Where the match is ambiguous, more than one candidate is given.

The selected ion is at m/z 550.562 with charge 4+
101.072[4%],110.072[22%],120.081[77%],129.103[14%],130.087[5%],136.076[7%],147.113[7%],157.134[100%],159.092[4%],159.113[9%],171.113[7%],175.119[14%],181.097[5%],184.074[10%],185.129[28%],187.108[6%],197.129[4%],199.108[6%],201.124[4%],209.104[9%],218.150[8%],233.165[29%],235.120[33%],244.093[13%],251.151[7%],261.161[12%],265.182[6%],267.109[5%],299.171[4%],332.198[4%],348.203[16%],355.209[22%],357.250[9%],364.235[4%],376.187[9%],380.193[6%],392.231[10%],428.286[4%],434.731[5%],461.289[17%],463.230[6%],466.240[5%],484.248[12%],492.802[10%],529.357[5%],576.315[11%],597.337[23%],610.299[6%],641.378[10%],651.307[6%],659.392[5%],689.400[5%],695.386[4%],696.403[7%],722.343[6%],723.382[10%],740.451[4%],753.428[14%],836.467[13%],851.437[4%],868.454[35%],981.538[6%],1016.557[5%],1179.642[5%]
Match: AIFLDPHLLPTLN(deam)GVLEHAK, probability 0.99
Modified residues: deamidation on N13
Molecular formula: C103H163N25O28
Bond coverage: 12 of 19
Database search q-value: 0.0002
Species: Neurospora crassa
Neutral mass: 2198.219 Da
Order not shown by the fragments: A1-I2, L4-L9, P10-T11
Assignments: [(110.072, "Imm-H"), (120.081, "Imm-F"), (129.103, "y(1)-H2O"), (130.087, "y(1)-NH3"), (147.113, "y(1)"), (157.134, "a(2)"), (171.113, "internal PT-CO"), (181.097, "internal PT-H2O"), (185.129, "b(2)"), (199.108, "internal PT"), (201.124, "y(2)-NH3"), (209.104, "internal HA"), (218.150, "y(2)"), (233.165, "internal IF-CO"), (235.120, "internal PH"), (251.151, "internal HL"), (261.161, "internal IF"), (267.109, "internal EH"), (299.171, "y(5)++"), (332.198, "b(3)"), (348.203, "internal PHL"), (355.209, "y(3)"), (364.235, "internal HLL"), (376.187, "internal FLD"), (380.193, "internal LEH"), (434.731, "y(8)++"), (461.289, "internal PHLL"), (463.230, "internal LDPH"), (466.240, "y(4)-H2O"), (484.248, "y(4)"), (597.337, "y(5)"), (659.392, "internal PHLLPT"), (696.403, "y(6)"), (753.428, "y(7)"), (868.454, "y(8)"), (981.538, "y(9)"), (1179.642, "y(11)")]

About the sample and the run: The sample comes from Neurospora crassa. Conditions of this sample: strain: FGSC 2489; genotype: wild type; medium: Vogel's salts, pre-grown on 2% sucrose; treatment: D-galacturonic acid + L-rhamnose; dose: 1 mM each; time: 2 minute. The protease used was trypsin. Spectra from Q Exactive.